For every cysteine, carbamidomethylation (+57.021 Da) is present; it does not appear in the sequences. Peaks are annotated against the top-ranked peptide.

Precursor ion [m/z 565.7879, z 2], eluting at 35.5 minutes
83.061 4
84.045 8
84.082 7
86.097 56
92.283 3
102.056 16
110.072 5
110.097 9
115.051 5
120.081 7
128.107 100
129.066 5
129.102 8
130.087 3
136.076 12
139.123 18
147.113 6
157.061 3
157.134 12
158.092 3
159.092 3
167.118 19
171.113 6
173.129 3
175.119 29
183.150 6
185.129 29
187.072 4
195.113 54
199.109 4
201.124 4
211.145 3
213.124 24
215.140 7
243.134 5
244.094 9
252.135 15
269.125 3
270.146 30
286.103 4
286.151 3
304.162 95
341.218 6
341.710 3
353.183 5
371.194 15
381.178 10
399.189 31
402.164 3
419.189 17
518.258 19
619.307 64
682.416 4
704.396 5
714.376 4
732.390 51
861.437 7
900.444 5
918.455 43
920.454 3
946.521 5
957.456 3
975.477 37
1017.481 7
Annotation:
- 175.119: y1 +R
- 304.162: y2 +E
- 419.189: y3 +D
- 518.258: y4 +V
- 619.307: y5 +T
- 732.390: y6 +L
- 861.437: y7 +E
- 918.455: y8 +G
- 975.477: y9 +G
- 213.124: b2 +(+42.01)-LG
- 270.146: b3 +G
- 399.189: b4 +E
- 158.092: y1-NH3
- 286.151: y2-H2O
- 402.164: y3-NH3
- 714.376: y6-H2O
- 900.444: y8-H2O
- 195.113: b2-H2O
- 252.135: b3-H2O
- 381.178: b4-H2O
- 128.107: a1
- 185.129: a2
- 371.194: a4
- 115.051: int. GG
- 173.129: int. TV-CO
- 187.072: int. GE
- 201.124: int. TV
- 215.140: int. LT
- 243.134: int. EL
- 244.094: int. GGE
- 84.045: E-H2O immonium
- 86.097: L/I immonium
- 102.056: E immonium
Possible peptides:
  (+42.01)-LGGELTVDER, 75%
Precursor neutral mass: 1129.561 Da

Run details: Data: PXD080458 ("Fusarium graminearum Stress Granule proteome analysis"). Sampled organism(s): Fusarium graminearum. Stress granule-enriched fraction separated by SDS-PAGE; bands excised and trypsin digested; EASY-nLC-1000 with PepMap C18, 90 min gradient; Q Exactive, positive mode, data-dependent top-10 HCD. Sample details: extract: stress granule-enriched fraction. The sample was digested using trypsin. Note that the instrument was Q Exactive.